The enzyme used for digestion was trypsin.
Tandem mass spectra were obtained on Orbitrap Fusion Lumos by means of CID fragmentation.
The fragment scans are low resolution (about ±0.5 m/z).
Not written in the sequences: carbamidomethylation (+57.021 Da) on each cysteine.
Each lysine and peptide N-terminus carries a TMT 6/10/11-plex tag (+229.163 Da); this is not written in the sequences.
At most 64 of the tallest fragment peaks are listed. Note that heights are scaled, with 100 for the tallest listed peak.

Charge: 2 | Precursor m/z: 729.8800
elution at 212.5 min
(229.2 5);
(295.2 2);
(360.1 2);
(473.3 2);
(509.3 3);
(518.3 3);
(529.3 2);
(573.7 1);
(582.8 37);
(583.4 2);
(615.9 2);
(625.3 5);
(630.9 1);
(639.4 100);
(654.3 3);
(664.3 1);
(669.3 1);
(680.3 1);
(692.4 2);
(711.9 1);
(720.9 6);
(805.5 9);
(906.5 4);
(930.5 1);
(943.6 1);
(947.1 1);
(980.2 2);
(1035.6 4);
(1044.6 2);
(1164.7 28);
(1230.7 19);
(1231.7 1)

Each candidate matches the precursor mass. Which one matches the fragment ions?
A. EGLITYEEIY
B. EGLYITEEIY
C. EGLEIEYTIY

Final answer: B, EGLYITEEIY.

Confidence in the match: 99%
Fragment matches:
295.2  y2
654.3  y5
529.3  b3
692.4  b4
805.5  b5
906.5  b6
1035.6  b7
1164.7  b8
720.9  precursor-H2O++